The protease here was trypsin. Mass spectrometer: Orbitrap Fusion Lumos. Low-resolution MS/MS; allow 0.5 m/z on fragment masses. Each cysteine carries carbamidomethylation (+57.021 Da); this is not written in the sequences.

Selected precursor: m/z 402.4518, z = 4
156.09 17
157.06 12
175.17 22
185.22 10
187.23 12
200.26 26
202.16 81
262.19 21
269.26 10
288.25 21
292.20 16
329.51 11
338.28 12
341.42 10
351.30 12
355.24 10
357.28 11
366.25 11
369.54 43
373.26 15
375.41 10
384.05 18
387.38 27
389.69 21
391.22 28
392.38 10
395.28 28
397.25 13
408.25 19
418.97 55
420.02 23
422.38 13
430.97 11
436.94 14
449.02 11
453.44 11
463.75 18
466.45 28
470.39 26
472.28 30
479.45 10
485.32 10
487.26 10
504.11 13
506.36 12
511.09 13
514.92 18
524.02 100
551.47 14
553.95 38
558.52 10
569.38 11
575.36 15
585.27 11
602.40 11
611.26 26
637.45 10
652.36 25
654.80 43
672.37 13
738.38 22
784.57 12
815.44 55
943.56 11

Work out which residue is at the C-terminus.
Arginine (R)

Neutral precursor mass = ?
Applying (m/z − 1.00728) × 4 yields 1605.778 Da.

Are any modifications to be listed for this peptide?
Modifications to report: none.

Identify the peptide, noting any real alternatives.
  NIASDYKYKEGYR | 0.99

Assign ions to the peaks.
y1 175.17
y2 338.28
y8+++ 369.54
y3 395.28
y6++ or y9+++ 408.25
y7++ 472.28
y8++ 553.95
y9++ 611.26
y5 652.36
y10++ 654.80
y6 815.44
y7 943.56

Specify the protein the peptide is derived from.
Nebulin isoform X1 (NEB, A0ABM5F1Q5), residues 3269 to 3281.

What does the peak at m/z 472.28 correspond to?
What appears at m/z 472.28 is y7++, namely the last 7 residues (KYKEGYR), charge 2+.

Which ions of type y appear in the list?
y1, y2, y3, y5, y6, y7, y8, y9 and y10.